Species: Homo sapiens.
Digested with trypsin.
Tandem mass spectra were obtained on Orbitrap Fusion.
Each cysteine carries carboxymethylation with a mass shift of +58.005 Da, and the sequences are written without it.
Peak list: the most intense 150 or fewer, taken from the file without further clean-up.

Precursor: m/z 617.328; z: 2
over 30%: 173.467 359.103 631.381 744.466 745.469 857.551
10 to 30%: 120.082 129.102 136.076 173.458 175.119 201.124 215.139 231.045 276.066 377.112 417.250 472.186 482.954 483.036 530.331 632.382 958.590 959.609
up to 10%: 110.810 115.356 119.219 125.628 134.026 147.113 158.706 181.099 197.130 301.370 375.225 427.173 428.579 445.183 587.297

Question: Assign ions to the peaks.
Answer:
y1+ 175.119
y3+ 417.250
y4+ 530.331
y5+ 631.381
y6+ 744.466
y7+ 857.551
y8+ 958.590
b2+ 276.066
b3+ 377.112
b3-H2O+ 359.103
b4-H2O+ 472.186
a1+ 134.026
int(TL-H2O) 197.130
int(TL) 215.139
y5+ isotope 632.382
y6+ isotope 745.469

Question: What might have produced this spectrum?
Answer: CNTLITLIER (prob. 99%)

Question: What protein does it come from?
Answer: SWI/SNF-related matrix-associated actin-dependent regulator of chromatin subfamily A member 5 (SMARCA5, O60264), residues 1001 to 1010.

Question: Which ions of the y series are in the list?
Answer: y1, y3, y4, y5, y6, y7 and y8.

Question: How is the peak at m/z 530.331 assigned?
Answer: The ion y4+ gives the peak at m/z 530.331; it corresponds to the last 4 residues (LIER), charge 1+.